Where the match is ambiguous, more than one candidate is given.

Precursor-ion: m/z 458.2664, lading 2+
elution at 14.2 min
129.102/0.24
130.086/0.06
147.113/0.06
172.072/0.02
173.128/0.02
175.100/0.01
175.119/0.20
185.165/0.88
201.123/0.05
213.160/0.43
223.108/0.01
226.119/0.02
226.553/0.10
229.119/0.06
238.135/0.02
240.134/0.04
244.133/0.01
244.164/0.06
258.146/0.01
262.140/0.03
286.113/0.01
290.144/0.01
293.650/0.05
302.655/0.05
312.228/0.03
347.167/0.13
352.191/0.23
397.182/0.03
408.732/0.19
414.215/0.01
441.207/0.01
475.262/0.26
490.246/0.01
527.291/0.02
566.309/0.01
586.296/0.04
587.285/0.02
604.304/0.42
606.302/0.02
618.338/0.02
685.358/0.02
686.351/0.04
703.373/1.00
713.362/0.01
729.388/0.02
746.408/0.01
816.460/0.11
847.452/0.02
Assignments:
* 175.119 = y1
* 290.144 = y2
* 347.167 = y3
* 475.262 = y4
* 238.135 = y4^2
* 604.304 = y5
* 302.655 = y5^2
* 703.373 = y6
* 352.191 = y6^2
* 816.460 = y7
* 408.732 = y7^2
* 213.160 = b2
* 312.228 = b3
* 586.296 = y5-H2O
* 293.650 = y5-H2O^2
* 685.358 = y6-H2O
* 686.351 = y6-NH3
* 185.165 = a2
* 201.123 = int(VE-CO)
* 229.119 = int(VE)
* 240.134 = int(EK-H2O)
* 258.146 = int(EK)
Ranked matches:
1) VIVEKGDR (0.99)
PTMs: none
Chemical formula: C39H70N12O13
Mass error: -0.3 ppm
Share of listed intensity explained: 83%
Bond coverage: 7 of 7
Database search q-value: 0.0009
Protein: Phosphate propanoyltransferase (Ferpe_1605, H9UDS1)
Residues: 146-153
Protein's organism: Fervidobacterium pennivorans
Observed mass: 914.518 Da

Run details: Organism of origin: Fervidobacterium pennivorans DSM 9078. Sample details: strain: DSM 9078; genome: CP003260. The protease here was trypsin. Mass spectrometer used: Orbitrap Exploris 480.